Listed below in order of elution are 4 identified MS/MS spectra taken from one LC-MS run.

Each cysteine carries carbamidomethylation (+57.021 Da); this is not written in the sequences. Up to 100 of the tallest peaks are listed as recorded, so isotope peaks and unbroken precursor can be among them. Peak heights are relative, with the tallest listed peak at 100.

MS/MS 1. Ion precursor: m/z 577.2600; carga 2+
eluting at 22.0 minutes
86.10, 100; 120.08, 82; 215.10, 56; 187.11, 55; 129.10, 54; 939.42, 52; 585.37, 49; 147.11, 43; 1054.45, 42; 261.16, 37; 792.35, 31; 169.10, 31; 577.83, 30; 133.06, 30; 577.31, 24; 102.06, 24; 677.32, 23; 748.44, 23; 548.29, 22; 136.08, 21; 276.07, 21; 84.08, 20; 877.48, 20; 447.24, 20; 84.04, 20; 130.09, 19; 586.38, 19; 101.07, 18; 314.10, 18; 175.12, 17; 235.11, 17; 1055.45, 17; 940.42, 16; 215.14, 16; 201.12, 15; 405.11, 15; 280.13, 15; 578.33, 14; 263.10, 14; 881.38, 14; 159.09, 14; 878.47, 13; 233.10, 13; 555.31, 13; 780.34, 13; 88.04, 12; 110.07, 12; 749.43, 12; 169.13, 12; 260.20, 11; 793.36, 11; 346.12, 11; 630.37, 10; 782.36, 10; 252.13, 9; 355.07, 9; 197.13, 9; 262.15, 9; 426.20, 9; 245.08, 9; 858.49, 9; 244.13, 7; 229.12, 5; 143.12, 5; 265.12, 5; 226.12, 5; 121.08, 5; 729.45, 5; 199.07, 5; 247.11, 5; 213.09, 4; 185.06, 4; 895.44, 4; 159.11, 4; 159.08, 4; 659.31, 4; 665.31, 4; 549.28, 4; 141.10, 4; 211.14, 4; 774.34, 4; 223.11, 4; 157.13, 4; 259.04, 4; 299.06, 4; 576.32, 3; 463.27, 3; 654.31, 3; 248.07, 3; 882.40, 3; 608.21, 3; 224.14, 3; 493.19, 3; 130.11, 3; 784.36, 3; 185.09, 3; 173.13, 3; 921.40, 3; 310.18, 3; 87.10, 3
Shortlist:
  VDFDETWNK - 99%
Theoretical neutral mass: 1152.5088 Da
Intensity explained: 45%
Cleavages seen: 8 of 8
From protein: Cullin-2 (CUL2, Q13617)
Peaks accounted for: 84.04 Imm-E-H2O | 84.08 Imm-K-NH3 | 88.04 Imm-D | 102.06 Imm-E | 120.08 Imm-F | 121.08 Imm-F M+1 | 129.10 y(1)-H2O | 130.09 y(1)-NH3 | 130.11 y(1)-H2O M+1 | 147.11 y(1) | 159.09 Imm-W | 187.11 a(2) | 215.10 b(2) | 244.13 y(2)-NH3 | 261.16 y(2) | 346.12 internal-DET | 447.24 y(3) | 493.19 internal-FDET | 548.29 y(4) | 659.31 y(5)-H2O | 677.32 y(5) | 774.34 y(6)-H2O | 792.35 y(6) | 793.36 y(6) M+1 | 939.42 y(7) | 940.42 y(7) M+1 | 1054.45 y(8) | 1055.45 y(8) M+1

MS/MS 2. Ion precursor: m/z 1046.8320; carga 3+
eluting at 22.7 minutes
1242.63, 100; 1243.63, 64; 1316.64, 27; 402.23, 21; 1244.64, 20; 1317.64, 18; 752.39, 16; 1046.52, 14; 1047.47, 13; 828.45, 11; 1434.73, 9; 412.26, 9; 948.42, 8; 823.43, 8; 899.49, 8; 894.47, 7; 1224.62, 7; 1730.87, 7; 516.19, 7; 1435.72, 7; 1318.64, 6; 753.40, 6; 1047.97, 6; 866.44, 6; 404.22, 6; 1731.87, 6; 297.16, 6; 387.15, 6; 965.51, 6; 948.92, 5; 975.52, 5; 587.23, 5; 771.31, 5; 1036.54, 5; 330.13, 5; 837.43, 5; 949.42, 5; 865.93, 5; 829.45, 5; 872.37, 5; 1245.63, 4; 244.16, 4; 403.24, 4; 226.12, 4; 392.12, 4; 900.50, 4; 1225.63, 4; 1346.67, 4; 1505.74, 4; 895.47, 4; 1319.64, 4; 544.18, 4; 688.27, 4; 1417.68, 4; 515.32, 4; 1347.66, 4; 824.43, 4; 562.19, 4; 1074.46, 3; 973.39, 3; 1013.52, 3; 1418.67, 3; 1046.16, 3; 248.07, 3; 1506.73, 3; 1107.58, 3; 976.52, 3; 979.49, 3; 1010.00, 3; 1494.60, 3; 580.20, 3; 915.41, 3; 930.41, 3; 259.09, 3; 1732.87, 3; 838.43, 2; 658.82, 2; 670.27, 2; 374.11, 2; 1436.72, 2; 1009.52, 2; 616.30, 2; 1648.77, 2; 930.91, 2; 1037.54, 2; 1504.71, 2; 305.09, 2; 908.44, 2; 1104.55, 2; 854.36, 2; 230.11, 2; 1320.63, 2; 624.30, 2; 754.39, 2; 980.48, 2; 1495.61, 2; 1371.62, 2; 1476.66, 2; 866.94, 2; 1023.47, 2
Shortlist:
  [+43.0058]-SEAGEATTTTTTTLPQAPTEAAAAAPQDPAPK - 90%
Theoretical neutral mass: 3137.5000 Da
Intensity explained: 19%
Cleavages seen: 11 of 31
From protein: Y-box-binding protein 3 (YBX3, P16989)
Peaks accounted for: 244.16 y(2) | 412.26 y(4) | 752.39 y(7) | 823.43 y(8) | 824.43 y(8) M+1 | 865.93 y(18)++ | 866.44 y(18)++ M+1 | 866.94 y(18)++ M+2 | 894.47 y(9) | 895.47 y(9) M+1 | 965.51 y(10) | 1036.54 y(11) | 1037.54 y(11) M+1 | 1107.58 y(12) | 1417.68 y(15)-NH3 | 1418.67 y(15)-NH3 M+1 | 1434.73 y(15) | 1435.72 y(15) M+1 | 1436.72 y(15) M+2 | 1505.74 y(16) | 1730.87 y(18) | 1731.87 y(18) M+1 | 1732.87 y(18) M+2

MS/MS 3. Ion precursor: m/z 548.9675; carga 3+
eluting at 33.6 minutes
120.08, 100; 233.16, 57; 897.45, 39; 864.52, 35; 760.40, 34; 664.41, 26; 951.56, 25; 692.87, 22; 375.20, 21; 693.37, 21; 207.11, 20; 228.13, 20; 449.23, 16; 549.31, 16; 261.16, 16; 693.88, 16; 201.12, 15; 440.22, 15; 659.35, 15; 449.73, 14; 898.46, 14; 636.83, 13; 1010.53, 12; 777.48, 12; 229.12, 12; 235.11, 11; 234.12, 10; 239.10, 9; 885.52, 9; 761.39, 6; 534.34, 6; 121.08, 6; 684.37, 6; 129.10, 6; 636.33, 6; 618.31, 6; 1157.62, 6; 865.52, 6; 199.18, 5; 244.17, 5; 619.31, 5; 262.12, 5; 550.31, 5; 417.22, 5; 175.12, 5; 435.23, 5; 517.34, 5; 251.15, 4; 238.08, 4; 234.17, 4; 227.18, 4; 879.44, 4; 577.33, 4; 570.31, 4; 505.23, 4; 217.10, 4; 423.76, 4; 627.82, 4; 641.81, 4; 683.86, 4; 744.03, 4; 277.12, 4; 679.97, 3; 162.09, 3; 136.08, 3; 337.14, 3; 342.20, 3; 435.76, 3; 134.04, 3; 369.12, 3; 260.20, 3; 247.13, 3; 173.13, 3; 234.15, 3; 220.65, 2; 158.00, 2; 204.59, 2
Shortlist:
  FLINFIHTLENQR - 99%
Theoretical neutral mass: 1643.8784 Da
Intensity explained: 59%
Cleavages seen: 9 of 12
From protein: Plexin-B2 (PLXNB2, O15031)
Peaks accounted for: 120.08 Imm-F | 121.08 Imm-F M+1 | 175.12 y(1) | 199.18 internal-LI-CO | 227.18 internal-LI | 228.13 internal-IN | 233.16 a(2) | 234.12 internal-NF-CO | 234.17 a(2) M+1 | 251.15 internal-IH | 261.16 b(2) | 262.12 internal-NF | 375.20 internal-INF | 417.22 y(3) | 440.22 y(7)-H2O++ | 449.23 y(7)++ | 449.73 y(7)++ M+1 | 627.82 y(10)-NH3++ | 636.33 y(10)++ | 659.35 y(5) | 683.86 y(11)-H2O++ | 684.37 y(11)-NH3++ | 692.87 y(11)++ | 693.37 y(11)++ M+1 | 760.40 y(6) | 761.39 y(6) M+1 | 879.44 y(7)-H2O | 897.45 y(7) | 898.46 y(7) M+1 | 1010.53 y(8) | 1157.62 y(9)
Apparently also in the isolation window: FSSLFSGILK/2 at m/z 549.81, with 235.11 b(2) | 260.20 y(2) | 435.23 b(4) | 517.34 y(5) | 664.41 y(6) | 777.48 y(7) | 864.52 y(8)

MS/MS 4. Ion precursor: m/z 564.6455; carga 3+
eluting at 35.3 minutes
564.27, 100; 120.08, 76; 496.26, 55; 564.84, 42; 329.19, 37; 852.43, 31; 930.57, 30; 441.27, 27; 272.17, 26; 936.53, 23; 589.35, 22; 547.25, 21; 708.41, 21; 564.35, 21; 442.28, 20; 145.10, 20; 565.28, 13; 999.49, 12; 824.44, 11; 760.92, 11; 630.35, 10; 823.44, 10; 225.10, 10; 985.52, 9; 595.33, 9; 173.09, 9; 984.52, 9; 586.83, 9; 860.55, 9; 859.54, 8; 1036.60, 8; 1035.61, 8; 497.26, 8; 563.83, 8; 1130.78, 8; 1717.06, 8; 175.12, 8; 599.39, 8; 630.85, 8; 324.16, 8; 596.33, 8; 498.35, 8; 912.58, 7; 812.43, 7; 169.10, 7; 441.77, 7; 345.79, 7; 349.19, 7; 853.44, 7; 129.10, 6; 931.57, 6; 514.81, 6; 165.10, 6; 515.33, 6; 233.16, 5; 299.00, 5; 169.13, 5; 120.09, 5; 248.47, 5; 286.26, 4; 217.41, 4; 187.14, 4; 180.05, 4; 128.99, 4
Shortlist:
  ATFLSHVLDLVSHPR - 99%
Theoretical neutral mass: 1690.9155 Da
Intensity explained: 39%
Cleavages seen: 11 of 14
From protein: HEAT repeat-containing protein 5B (HEATR5B, Q9P2D3)
Peaks accounted for: 120.08 Imm-F | 145.10 a(2) | 173.09 b(2) | 175.12 y(1) | 225.10 internal-SH | 272.17 y(2) | 441.27 internal-VLDL | 496.26 y(4) | 497.26 y(4) M+1 | 586.83 y(10)++ | 595.33 y(5) | 630.35 y(11)++ | 630.85 y(11)++ M+1 | 708.41 y(6) | 823.44 y(7) | 936.53 y(8) | 984.52 b(9) | 985.52 b(9) M+1 | 1035.61 y(9) | 1036.60 y(9) M+1

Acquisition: The origin of the sample is Homo sapiens. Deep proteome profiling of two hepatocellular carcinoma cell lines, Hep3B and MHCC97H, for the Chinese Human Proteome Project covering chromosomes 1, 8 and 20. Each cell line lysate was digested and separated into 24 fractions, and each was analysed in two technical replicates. Recorded for this sample: run type: fraction series; strain: Hep3B; material: cells; health: hepatocellular carcinoma; method: Q Exactive, data-dependent LC-MS/MS; fraction: fraction 22. Dissociation method: HCD.